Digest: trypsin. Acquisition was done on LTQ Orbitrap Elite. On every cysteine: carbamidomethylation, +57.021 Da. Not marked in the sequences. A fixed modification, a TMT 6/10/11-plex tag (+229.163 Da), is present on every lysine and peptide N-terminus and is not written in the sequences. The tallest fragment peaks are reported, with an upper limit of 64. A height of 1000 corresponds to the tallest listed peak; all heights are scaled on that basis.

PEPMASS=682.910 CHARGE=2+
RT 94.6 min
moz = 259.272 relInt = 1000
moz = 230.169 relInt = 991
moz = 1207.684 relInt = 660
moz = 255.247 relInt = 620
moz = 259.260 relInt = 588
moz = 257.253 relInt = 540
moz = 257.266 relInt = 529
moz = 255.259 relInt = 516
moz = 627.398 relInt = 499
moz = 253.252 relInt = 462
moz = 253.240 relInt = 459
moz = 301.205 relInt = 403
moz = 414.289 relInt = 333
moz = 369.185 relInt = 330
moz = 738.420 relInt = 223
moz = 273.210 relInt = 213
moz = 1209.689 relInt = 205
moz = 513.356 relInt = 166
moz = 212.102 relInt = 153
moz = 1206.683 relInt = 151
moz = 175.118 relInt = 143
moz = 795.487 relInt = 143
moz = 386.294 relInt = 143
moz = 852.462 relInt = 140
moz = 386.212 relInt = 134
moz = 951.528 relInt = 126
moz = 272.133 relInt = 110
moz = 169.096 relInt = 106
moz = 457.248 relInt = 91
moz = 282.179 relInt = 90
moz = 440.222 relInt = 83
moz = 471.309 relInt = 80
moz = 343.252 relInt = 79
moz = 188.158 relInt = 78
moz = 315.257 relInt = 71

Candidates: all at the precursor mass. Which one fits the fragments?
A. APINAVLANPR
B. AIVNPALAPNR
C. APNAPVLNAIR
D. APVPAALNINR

Best fit: B
Matched b and y ions by option: 5 for A, 11 for B, 2 for C and 2 for D.

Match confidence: almost certain, 99%
Peak labels:
- y(1), 175.118
- y(3), 386.212
- y(4), 457.248
- y(7), 738.420
- y(8), 852.462
- y(9), 951.528
- b(1), 301.205
- b(2), 414.289
- b(3), 513.356
- b(4), 627.398
- b(6), 795.487
- y(2)-NH3, 272.133
- y(3)-NH3, 369.185
- y(4)-NH3, 440.222
- a(1), 273.210
- a(2), 386.294
- int. PAL, 282.179
- intact tag, 230.169